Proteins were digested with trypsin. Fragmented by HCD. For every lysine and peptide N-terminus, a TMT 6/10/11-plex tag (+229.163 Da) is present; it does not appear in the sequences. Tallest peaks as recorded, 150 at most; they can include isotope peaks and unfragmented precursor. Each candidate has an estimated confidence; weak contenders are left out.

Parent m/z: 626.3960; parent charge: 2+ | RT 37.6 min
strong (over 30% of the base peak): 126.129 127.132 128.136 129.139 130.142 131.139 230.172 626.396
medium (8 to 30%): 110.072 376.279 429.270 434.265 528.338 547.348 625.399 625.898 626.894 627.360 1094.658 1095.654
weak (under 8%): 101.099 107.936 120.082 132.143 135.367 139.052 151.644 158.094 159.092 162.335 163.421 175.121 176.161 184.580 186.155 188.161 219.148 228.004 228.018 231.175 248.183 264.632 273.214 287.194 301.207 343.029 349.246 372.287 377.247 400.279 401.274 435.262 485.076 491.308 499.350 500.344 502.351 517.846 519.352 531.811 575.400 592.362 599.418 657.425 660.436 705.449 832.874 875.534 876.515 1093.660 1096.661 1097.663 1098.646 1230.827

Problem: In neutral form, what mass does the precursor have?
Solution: 1250.777 Da, obtained as 2 × (m/z − 1.00728).

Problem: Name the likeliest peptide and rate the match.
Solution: FGLLTDK
How sure: 0.98

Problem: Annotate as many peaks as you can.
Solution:
376.279: y1
491.308: y2
592.362: y3
705.449: y4
377.247: b1
434.265: b2
547.348: b3
660.436: b4
876.515: b6
429.270: y6-H2O²⁺
349.246: a1
519.352: a3
626.396: p²⁺
120.082: imm F
230.172: whole tag
126.129: reporter
127.132: reporter
128.136: reporter
129.139: reporter
130.142: reporter
131.139: reporter
132.143: reporter+i
231.175: whole tag+i
626.894: p²⁺+i